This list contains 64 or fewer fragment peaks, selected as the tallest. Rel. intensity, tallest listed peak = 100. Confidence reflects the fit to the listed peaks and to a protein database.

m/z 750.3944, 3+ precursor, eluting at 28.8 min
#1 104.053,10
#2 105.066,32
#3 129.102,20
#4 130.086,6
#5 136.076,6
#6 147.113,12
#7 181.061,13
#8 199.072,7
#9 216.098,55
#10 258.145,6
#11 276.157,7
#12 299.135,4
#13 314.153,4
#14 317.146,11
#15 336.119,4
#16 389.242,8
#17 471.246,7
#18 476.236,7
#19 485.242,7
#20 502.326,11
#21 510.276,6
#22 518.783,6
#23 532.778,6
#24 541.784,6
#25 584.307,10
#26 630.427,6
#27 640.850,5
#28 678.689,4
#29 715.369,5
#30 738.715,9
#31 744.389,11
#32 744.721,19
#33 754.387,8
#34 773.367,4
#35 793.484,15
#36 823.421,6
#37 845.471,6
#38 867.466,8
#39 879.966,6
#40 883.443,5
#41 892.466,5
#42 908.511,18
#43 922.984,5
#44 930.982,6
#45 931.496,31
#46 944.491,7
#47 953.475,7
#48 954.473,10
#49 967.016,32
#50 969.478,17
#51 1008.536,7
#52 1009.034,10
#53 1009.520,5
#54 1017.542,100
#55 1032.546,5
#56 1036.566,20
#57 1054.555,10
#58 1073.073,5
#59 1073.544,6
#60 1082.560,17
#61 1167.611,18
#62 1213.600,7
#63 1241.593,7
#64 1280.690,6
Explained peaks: imm(M) 104.053; y1-H2O 129.102; y1-NH3 130.086; imm(Y) 136.076; y1 147.113; b2-NH3 199.072; b2 216.098; y2-H2O 258.145; y2 276.157; b3-H2O 299.135; b3 317.146; y3 389.242; b10-H2O++ 476.236; b10++ 485.242; y4 502.326; y8-NH3++ 510.276; y8++ 518.783; b11-H2O++ 532.778; b11++ 541.784; y9++ 584.307; y10++ 640.850; parent-H2O+++ 744.389; parent-NH3+++ 744.721; y6 793.484; y14++ 845.471; y7 908.511; y16-NH3++ 922.984; y16++ 931.496; y17++ 967.016; b10 969.478; y18-H2O++ 1008.536; y18-NH3++ 1009.034; y18++ 1017.542; y8 1036.566; b11 1082.560; y9 1167.611; b12 1213.600; y10 1280.690
What it could be:
1. SQTAGDRGPVLMQDYKLLEK (0.99)
Modifications: none
Molecular formula: C97H161N27O32S
Backbone bonds with an ion: 13 of 19
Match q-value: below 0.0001
Organism: Cellulophaga lytica
Residues the ladder does not order: S1-Q2, G5-D6, R7-V10, Y15-K16

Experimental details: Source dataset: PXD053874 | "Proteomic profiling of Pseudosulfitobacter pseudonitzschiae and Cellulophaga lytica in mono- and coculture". Species in the dataset: Cellulophaga lytica and Pseudosulfitobacter pseudonitzschiae. The digest was prepared with trypsin. MS/MS on Orbitrap Exploris 480, fragmentation by HCD.